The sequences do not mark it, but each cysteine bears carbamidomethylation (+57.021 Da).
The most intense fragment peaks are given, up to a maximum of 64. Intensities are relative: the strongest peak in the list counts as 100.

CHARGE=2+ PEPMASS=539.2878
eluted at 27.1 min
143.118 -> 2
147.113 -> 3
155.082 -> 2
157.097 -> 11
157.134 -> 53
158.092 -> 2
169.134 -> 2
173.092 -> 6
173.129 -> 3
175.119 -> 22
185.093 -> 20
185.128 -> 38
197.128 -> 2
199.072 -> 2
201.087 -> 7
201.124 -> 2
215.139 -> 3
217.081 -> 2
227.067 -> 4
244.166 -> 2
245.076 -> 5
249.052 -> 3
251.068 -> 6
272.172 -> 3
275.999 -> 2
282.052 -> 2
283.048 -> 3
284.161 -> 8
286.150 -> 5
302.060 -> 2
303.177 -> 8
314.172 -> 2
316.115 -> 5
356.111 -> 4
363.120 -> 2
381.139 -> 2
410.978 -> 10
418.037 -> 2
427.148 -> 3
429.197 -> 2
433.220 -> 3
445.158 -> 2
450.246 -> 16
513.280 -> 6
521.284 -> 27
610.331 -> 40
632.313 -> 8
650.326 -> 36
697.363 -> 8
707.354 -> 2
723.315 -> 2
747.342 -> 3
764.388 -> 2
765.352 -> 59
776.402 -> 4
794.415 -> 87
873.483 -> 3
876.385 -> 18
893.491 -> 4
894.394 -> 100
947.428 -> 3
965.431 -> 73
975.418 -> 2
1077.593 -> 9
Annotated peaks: 157.10 a2; 158.09 y1-NH3; 175.12 y1; 185.09 b2; 272.17 y2; 284.16 b3; 513.28 y5; 610.33 y6; 697.36 y7; 776.40 y8-H2O; 794.42 y8; 893.49 y9
Peptide: SPVPSPPGSPR, 99%
PTMs: none
Molecular formula: C47H76N14O15
Backbone bonds with an ion: 7 of 10
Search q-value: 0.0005
Taxon: Homo sapiens
Measured neutral mass: 1076.561 Da
Further peaks fit a co-eluting peptide: LAEDEAFQR/2 at m/z 539.76, with 185.13 b2; 303.18 y2; 314.17 b3; 429.20 b4; 450.25 y3; 521.28 y4; 650.33 y5; 765.35 y6; 894.39 y7; 965.43 y8

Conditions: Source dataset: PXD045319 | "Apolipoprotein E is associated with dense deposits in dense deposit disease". Taxonomy: Homo sapiens. Recorded for this sample: material: laser-microdissected glomeruli (FFPE kidney biopsy); clinical group: C3 glomerulonephritis. Digestion enzyme: trypsin.